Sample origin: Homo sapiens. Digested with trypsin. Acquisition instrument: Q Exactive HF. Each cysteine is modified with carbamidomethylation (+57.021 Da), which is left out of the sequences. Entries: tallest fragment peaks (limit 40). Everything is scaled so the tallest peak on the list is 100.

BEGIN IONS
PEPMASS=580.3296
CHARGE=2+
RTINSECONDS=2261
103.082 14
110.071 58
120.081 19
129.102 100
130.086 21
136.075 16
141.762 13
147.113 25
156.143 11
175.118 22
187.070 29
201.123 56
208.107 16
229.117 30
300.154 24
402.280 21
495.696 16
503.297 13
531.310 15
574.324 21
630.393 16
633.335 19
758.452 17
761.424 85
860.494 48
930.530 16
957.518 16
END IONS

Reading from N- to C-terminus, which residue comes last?
Lysine [K].

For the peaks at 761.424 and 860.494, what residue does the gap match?
The step is 99.070; valine (V) has residue mass 99.068 and matches it.

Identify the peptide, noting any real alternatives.
#1 EGLVMVEVRK | 0.99

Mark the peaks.
129.102 y1-18
761.424 y6
860.494 y7
187.070 b2
147.113 y1
300.154 b3
402.280 y3
130.086 y1-17
630.393 y5

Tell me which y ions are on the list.
y1, y3, y5, y6 and y7.